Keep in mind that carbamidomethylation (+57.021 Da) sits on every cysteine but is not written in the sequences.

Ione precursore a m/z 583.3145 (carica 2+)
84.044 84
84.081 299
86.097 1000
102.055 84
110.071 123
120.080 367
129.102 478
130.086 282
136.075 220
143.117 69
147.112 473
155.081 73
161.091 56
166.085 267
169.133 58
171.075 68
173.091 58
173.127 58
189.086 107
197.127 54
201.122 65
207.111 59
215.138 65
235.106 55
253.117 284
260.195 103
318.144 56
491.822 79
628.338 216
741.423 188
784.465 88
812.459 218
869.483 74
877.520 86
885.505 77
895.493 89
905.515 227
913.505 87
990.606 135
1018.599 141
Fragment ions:
166.09: y1
253.12: y2
628.34: b6
741.42: b7
812.46: b8
913.51: b9
235.11: y2-18
895.49: b9-18
784.47: a8
885.51: a9
155.08: internal-AT-18
161.09: internal-TS-28
171.08: internal-TS-18
173.09: internal-AT
189.09: internal-TS
84.04: immonium E-18
86.10: immonium L/I
102.06: immonium E
120.08: immonium F
Matches:
* SGRVVELATSF	99%
Modified residues: none; Chemical formula: C51H84N14O17; Precursor mass error: +0.5 ppm; Matched intensity: 52%; Backbone bonds with an ion: 5 of 10; Order not fixed by the main ion series: S1-E6

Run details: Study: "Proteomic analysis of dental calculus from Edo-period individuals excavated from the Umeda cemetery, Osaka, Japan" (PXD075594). Palaeoproteomic analysis of dental calculus from premodern commoners buried in an urban cemetery, used to identify dietary proteins and assess the accessibility of food items. Calculus from each individual was extracted separately, and EDTA and pellet fractions were analysed by LC-MS/MS alongside bone collagen stable isotope analysis. Calculus (<10 mg) decalcified with EDTA (Tryps-IN protocol); EDTA supernatant and washed pellet fractions digested with trypsin and Lys-C, C18 StageTip cleanup; LC-MS/MS on Orbitrap Q Exactive Plus. The sample: organism: Homo sapiens; material: dental calculus (archaeological). Protease: trypsin. The instrument in this experiment was Q Exactive Plus; ions were fragmented by HCD.